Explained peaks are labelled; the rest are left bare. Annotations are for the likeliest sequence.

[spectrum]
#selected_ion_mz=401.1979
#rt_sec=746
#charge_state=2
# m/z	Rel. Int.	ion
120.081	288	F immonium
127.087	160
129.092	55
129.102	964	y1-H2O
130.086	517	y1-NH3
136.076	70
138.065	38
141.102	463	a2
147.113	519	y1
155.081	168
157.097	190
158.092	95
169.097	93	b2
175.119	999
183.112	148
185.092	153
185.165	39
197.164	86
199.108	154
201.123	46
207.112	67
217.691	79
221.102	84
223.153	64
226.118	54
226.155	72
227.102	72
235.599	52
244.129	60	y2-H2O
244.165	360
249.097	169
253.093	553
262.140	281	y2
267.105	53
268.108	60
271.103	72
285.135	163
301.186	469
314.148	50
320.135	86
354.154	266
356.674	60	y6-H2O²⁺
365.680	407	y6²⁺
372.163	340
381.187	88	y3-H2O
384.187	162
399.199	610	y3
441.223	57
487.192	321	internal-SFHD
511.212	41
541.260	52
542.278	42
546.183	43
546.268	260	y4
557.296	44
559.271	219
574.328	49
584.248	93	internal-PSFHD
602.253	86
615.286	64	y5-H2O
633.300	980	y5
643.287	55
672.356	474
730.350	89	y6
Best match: APSFHDK (confidence 99%)
Modified residues: none | Elemental formula: C36H52N10O11 | Calculated mass: 800.3817 Da | Explained intensity: 47% | Taxon: Mus musculus | Measured neutral mass: 800.381 Da

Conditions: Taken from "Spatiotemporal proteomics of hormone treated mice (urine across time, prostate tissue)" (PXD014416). Sample species: Mus musculus. Experimental condition: material: prostate; treatment: untreated; time: 8 weeks. Digest: trypsin. The measurements used Q Exactive as the mass spectrometer and HCD for fragmentation.